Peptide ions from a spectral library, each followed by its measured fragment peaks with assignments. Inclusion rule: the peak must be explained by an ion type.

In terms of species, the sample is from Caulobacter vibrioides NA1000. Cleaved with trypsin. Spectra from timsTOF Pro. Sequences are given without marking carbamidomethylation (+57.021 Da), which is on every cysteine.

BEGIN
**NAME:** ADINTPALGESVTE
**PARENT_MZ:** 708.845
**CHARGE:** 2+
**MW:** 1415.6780
# Product m/z|INTENSITY|assignment
231.095|103|y2-H2O
249.105|529|y2
270.142|76|int. TPA
414.195|142|b4
417.199|77|y4-H2O
444.207|133|int. DINT
497.237|201|b5-H2O
515.245|1000|b5
621.271|391|y6
665.332|88|b7-H2O
666.309|125|b7-NH3
683.334|420|b7
734.351|238|y7
796.415|646|b8
805.390|170|y8
835.432|101|b9-H2O
884.433|82|y9-H2O
902.442|996|y9
982.488|376|b10
1003.484|114|y10
1051.508|229|b11-H2O
1069.517|77|b11
END
Estimated confidence: 99%